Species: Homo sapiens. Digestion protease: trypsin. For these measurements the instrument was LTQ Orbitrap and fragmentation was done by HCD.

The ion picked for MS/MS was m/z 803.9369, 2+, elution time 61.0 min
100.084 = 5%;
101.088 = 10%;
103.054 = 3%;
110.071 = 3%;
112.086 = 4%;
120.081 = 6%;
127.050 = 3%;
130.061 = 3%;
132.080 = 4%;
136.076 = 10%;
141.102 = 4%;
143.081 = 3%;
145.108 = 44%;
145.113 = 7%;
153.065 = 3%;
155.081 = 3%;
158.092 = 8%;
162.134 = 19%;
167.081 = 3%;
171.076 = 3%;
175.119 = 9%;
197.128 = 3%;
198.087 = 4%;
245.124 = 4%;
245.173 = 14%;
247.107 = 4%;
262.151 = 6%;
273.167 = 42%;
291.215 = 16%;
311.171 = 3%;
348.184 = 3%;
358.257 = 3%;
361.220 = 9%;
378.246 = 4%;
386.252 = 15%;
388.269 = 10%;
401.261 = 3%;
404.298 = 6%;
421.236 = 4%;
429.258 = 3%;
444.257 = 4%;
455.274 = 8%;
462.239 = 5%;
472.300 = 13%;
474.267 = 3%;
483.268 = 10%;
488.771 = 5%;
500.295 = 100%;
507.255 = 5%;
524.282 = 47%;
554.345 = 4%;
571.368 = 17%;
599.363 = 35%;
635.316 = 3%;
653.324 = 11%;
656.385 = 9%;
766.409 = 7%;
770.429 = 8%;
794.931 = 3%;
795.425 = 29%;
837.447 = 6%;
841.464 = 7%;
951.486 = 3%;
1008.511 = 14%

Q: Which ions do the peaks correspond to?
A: 175.119 y(1) +R, 262.151 y(2) +S, 361.220 y(3) +V, 524.282 y(4) +Y, 653.324 y(5) +E, 766.409 y(6) +L, 837.447 y(7) +A, 951.486 y(8) +N, 1008.511 y(9) +G, 273.167 b(1) +[+144.1021]-Q, 386.252 b(2) +I, 500.295 b(3) +N, 599.363 b(4) +V, 656.385 b(5) +G, 770.429 b(6) +N, 841.464 b(7) +A, 158.092 y(1)-17, 245.124 y(2)-17, 507.255 y(4)-17, 635.316 y(5)-18, 483.268 b(3)-17, 245.173 a(1), 358.257 a(2), 472.300 a(3), 571.368 a(4), 794.931 precursor-18^2, 795.425 precursor-17^2, 112.086 R-17 immonium, 136.076 Y immonium, 145.108 intact tag

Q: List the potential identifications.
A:
#1 [+144.1021]-QINVGNALEYVSR (99%)

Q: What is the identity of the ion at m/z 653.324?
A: Assignment for m/z 653.324: y(5), i.e. the last 5 residues (EYVSR), charge 1+.

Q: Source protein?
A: Collagen alpha-3(VI) chain (COL6A3, P12111), residues 1309 to 1321.